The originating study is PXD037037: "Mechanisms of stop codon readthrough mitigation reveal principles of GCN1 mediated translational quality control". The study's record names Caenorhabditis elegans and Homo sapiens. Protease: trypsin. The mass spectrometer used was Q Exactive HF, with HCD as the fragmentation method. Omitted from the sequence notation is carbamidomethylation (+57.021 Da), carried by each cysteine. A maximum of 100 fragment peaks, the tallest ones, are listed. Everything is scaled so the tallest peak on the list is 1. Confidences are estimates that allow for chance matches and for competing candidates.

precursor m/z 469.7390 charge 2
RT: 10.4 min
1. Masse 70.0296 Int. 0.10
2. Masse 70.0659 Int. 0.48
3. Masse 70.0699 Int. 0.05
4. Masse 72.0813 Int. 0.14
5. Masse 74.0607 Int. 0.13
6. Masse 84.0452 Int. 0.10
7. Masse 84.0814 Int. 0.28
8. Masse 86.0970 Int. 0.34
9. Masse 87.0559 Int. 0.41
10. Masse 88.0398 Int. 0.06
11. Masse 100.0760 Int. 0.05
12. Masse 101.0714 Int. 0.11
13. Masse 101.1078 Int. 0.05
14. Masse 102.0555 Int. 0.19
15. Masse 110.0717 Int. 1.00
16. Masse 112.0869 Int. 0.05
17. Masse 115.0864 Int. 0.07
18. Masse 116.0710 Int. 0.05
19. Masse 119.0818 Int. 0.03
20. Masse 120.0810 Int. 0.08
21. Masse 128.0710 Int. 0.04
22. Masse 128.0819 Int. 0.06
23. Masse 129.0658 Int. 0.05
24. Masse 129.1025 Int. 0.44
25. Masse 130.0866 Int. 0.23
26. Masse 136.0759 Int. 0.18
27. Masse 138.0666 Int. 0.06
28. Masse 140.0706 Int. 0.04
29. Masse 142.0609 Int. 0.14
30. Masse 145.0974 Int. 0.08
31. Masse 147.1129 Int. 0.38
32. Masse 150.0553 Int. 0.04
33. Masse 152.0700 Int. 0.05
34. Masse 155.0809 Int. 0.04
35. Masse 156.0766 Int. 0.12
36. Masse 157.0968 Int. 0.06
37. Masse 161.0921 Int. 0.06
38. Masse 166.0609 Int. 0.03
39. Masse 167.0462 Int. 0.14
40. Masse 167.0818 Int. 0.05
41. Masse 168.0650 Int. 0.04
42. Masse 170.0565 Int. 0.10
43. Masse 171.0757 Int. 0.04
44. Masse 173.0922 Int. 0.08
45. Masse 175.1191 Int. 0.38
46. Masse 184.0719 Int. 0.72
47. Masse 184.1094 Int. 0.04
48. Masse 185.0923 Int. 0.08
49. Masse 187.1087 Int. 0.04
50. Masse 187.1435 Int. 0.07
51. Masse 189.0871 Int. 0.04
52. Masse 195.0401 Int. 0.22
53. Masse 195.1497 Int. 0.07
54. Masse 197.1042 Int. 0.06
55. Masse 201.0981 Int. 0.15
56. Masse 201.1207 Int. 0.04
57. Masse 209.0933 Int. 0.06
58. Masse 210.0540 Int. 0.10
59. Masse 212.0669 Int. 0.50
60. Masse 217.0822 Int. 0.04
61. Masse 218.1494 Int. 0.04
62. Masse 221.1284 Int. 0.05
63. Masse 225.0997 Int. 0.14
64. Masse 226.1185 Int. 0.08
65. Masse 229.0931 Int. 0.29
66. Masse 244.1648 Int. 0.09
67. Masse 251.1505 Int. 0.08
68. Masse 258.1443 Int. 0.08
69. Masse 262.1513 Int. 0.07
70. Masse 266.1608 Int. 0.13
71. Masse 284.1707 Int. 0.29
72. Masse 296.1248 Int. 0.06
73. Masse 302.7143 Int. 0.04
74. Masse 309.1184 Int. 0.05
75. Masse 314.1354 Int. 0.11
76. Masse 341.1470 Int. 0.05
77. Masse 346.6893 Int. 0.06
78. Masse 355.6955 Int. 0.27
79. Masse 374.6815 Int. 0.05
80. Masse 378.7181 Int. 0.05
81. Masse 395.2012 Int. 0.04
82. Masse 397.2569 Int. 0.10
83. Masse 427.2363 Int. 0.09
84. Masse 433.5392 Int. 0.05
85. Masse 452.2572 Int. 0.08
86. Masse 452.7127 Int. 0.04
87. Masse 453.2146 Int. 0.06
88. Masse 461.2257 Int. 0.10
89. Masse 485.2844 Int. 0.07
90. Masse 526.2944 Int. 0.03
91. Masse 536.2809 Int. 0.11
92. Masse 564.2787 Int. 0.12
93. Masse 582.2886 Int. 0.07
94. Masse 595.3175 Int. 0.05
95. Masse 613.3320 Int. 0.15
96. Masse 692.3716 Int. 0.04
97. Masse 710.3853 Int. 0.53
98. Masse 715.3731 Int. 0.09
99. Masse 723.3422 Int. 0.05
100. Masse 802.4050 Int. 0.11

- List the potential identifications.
  NNPSELHK
ID confidence: 99%

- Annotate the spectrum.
  70.0659 imm(P), 84.0452 imm(E-H2O), 84.0814 imm(K-NH3), 86.0970 imm(L/I), 87.0559 a1, 101.1078 imm(K), 102.0555 imm(E), 110.0717 imm(H), 129.1025 y1-H2O, 130.0866 y1-NH3, 147.1129 y1, 157.0968 int(PS-CO), 167.0818 int(PS-H2O), 185.0923 int(PS), 189.0871 int(SE-CO), 201.0981 a2, 212.0669 b2-NH3, 217.0822 int(SE), 229.0931 b2, 251.1505 int(LH), 266.1608 y2-H2O, 284.1707 y2, 296.1248 int(PSE-H2O), 309.1184 b3-NH3, 314.1354 int(PSE), 346.6893 y6-H2O 2+, 355.6955 y6 2+, 397.2569 y3, 461.2257 parent-NH3 2+, 526.2944 y4, 564.2787 int(PSELH), 595.3175 y5-H2O, 613.3320 y5, 692.3716 y6-H2O, 710.3853 y6

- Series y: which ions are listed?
  y1, y2, y3, y4, y5 and y6.

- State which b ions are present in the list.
  b2.

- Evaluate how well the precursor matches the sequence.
  That is an error of +1.8 ppm, since the calculated m/z is 469.7381.

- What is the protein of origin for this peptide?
  RRM domain-containing protein (cpf-2, O45577, Caenorhabditis elegans), residues 156 to 163.